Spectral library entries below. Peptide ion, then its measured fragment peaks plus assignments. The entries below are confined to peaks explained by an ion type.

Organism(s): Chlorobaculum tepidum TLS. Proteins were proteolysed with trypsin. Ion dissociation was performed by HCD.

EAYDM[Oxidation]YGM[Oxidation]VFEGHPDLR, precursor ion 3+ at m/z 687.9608
Masse 288.203 Int. 100 y2
Masse 500.283 Int. 50 y4
Masse 970.474 Int. 38 y8
Masse 694.363 Int. 33 y6
Masse 823.406 Int. 23 y7
Masse 461.167 Int. 16 b4-H2O
Masse 1069.542 Int. 15 y9
Masse 426.133 Int. 13 int(YDM[Oxidation])
Masse 201.087 Int. 12 b2
Masse 485.740 Int. 10 y8++
Masse 605.306 Int. 9 y11-CH4SO++
Masse 368.127 Int. 8 int(M[Oxidation]YG)
Masse 1209.602 Int. 7 y11-CH4SO
Masse 183.076 Int. 7 b2-H2O
Masse 346.140 Int. 6 b3-H2O
Masse 637.348 Int. 6 y5
Masse 608.204 Int. 6 b5-H2O
Masse 304.131 Int. 6 int(GM[Oxidation]V)
Masse 637.298 Int. 6 y11++
Masse 334.140 Int. 5 int(FEG)
Masse 271.175 Int. 4 y2-NH3
Masse 718.834 Int. 4 y12++
Masse 403.229 Int. 3 y3
Match probability: 99%

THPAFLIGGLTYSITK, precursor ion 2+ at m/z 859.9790
Masse 239.114 Int. 100 b2
Masse 939.511 Int. 41 y9
Masse 1481.843 Int. 40 y14 M+1
Masse 316.165 Int. 34 int(PAF)
Masse 1480.838 Int. 28 y14
Masse 429.249 Int. 18 int(PAFL)
Masse 1053.600 Int. 15 y10 M+1
Masse 1052.597 Int. 14 y10
Masse 211.119 Int. 11 a2
Masse 1312.751 Int. 10 y12
Masse 1165.680 Int. 10 y11
Masse 542.335 Int. 9 int(PAFLI)
Masse 248.160 Int. 9 y2
Masse 230.150 Int. 8 y2-H2O
Masse 329.182 Int. 7 int(GGLT)
Masse 667.353 Int. 7 b6
Masse 228.134 Int. 7 int(IGG)
Masse 336.167 Int. 7 b3
Masse 407.202 Int. 6 b4
Match probability: 99%

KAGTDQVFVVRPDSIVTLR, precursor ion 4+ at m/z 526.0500
Masse 701.414 Int. 100 y12++
Masse 627.880 Int. 54 y11++
Masse 578.346 Int. 34 y10++
Masse 601.294 Int. 28 b6
Masse 900.513 Int. 14 y8
Masse 219.149 Int. 14 int(VF-CO)
Masse 700.362 Int. 13 b7
Masse 473.235 Int. 13 b5
Masse 488.320 Int. 12 y4
Masse 688.437 Int. 9 y6
Masse 389.251 Int. 9 y3
Masse 584.267 Int. 8 b6-NH3
Masse 750.950 Int. 8 y13++
Masse 583.283 Int. 6 b6-H2O
Masse 750.888 Int. 5 b14++
Masse 201.123 Int. 4 int(SI)
Masse 301.150 Int. 4 b6++
Masse 247.144 Int. 4 int(VF)
Masse 455.224 Int. 4 b5-H2O
Masse 183.113 Int. 4 b2-NH3
Masse 914.510 Int. 3 y16-NH3++
Masse 340.198 Int. 3 b4-H2O
Masse 228.134 Int. 3 int(QV)
Masse 528.808 Int. 3 y9++
Masse 847.433 Int. 3 b8
Masse 288.203 Int. 3 y2
Masse 355.243 Int. 2 int(VVR)
Masse 200.139 Int. 2 b2
Masse 683.332 Int. 2 b7-NH3
Masse 672.366 Int. 2 a7
Masse 237.123 Int. 2 b5++
Masse 358.208 Int. 2 b4
Masse 240.134 Int. 2 b3-NH3
Masse 239.149 Int. 2 b3-H2O
Masse 187.143 Int. 2 int(TL-CO)
Masse 215.139 Int. 2 int(TL)
Match probability: 99%

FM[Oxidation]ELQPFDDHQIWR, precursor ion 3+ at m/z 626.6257
Masse 1213.574 Int. 100 y9
Masse 607.291 Int. 70 y9++
Masse 969.455 Int. 44 y7
Masse 662.810 Int. 39 y10-NH3++
Masse 739.398 Int. 36 y5
Masse 231.113 Int. 34 b2-CH4SO
Masse 295.111 Int. 32 b2
Masse 378.132 Int. 32 int(FDD)
Masse 602.342 Int. 27 y4
Masse 662.311 Int. 25 y10-H2O++
Masse 854.424 Int. 23 y6
Masse 390.170 Int. 21 int(M[Oxidation]EL)
Masse 424.154 Int. 20 b3
Masse 370.205 Int. 20 y5++
Masse 1116.524 Int. 17 y8
Masse 360.157 Int. 16 b3-CH4SO
Masse 837.410 Int. 15 y6-NH3
Match probability: 99%